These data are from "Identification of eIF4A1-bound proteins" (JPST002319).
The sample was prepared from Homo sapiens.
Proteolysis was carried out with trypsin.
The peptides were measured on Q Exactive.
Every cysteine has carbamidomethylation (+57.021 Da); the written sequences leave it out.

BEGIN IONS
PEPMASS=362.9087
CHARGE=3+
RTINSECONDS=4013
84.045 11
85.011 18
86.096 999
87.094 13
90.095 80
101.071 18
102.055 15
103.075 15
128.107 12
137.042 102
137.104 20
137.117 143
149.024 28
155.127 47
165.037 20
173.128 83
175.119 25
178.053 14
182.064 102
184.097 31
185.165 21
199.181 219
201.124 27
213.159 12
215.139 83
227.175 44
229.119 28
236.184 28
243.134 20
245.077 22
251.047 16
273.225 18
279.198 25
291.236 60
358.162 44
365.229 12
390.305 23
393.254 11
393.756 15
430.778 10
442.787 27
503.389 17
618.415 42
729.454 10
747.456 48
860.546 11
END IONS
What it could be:
#1 LLLEDLVK(+8.01)K(+8.01)	near certain, 99%
Chemical formula: C38[13C]12H91N7[15N]4O14
Explained intensity: 75%
Bonds covered: 7 of 8
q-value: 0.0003
Protein match: Acetyl-CoA carboxylase 1 (ACACA, Q13085)
Protein's organism: Homo sapiens
Order taken from the database: none
Identified fragments: Imm-E-H2O at 84.045, Imm-L/I at 86.096, Imm-E at 102.055, y1-H2O at 137.117, y1 at 155.127, LV-CO internal at 185.165, a2 at 199.181, DL-CO internal at 201.124, LV internal at 213.159, LE-CO internal at 215.139, b2 at 227.175, DL internal at 229.119, VK(+8.01) internal at 236.184, LE internal at 243.134, ED internal at 245.077, y2-H2O at 273.225, y2 at 291.236, LED internal at 358.162, y6-H2O^2 at 365.229, y3 at 390.305, y7^2 at 430.778, y4 at 503.389, y5 at 618.415, y6-H2O at 729.454, y6 at 747.456, y7 at 860.546